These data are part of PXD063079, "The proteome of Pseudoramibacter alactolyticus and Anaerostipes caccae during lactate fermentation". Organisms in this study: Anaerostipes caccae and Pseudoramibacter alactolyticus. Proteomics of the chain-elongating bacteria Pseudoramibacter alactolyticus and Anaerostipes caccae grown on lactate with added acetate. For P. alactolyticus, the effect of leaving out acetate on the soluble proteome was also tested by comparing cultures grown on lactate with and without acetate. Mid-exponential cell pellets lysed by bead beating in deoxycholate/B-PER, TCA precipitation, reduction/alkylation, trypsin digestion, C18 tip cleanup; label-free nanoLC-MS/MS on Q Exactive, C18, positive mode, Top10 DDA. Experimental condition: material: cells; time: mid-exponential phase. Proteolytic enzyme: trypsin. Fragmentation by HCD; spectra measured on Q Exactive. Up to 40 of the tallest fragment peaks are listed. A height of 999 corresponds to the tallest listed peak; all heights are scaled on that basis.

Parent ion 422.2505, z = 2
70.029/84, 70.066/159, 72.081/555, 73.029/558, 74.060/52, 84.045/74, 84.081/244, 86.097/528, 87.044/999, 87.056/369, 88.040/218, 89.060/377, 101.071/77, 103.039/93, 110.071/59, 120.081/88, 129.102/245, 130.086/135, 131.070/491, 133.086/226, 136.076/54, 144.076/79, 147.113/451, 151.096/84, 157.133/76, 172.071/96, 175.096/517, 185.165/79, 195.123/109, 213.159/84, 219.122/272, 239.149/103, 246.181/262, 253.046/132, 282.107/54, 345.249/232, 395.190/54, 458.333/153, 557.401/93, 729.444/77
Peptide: NGDVIVVK
Certainty: 99%
Chemical formula: C37H66N10O12
Theoretical neutral mass: 842.4862 Da
Precursor mass error: +0.3 ppm
Explained intensity: 43%
Backbone bonds with an ion: 7 of 7
Organism: Pseudoramibacter alactolyticus
Precursor neutral mass: 842.486 Da
Order not shown by the fragments: none
Matched peaks:
72.081: immonium V
86.097: immonium L/I
147.113: y1
87.056: a1
246.181: y2
129.102: y1-H2O
84.081: immonium K-NH3
345.249: y3
88.040: immonium D
458.333: y4
130.086: y1-NH3
172.071: b2
557.401: y5
144.076: a2
729.444: y7